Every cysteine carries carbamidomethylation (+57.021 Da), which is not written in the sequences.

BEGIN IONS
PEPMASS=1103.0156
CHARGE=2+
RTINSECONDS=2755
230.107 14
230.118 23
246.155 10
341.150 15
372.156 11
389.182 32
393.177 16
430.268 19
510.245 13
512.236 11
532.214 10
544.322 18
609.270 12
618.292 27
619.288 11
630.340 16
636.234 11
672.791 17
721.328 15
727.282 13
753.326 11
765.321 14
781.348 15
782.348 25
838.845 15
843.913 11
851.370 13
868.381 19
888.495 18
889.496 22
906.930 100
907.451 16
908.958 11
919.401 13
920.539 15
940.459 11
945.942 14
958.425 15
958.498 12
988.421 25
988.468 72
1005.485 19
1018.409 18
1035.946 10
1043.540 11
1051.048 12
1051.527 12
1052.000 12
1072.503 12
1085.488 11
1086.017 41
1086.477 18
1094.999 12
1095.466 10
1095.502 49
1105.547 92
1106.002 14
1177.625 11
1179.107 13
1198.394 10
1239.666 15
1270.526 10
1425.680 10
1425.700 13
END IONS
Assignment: TQYPQYSCSTTGSSLNAIAR, 90%
PTMs: only the fixed ones | Precursor error: -0.1 ppm | Bond coverage: 9 of 19 | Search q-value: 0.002 | Precursor neutral mass: 2204.017 Da
Identified fragments: 906.93 y17^2; 988.47 y18^2; 389.18 int QYP; 618.29 b5; 868.38 b7; 888.50 y9; 544.32 y5; 393.18 b3; 781.35 b6; 851.37 b7-NH3; 1177.63 y12; 246.16 y2

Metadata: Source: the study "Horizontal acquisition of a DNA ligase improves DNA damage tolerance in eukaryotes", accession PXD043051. This sample is of Adineta vaga origin. Recorded for this sample: material: whole animal soluble protein extract. The proteins underwent trypsin digestion. Instrument for these spectra: timsTOF Pro.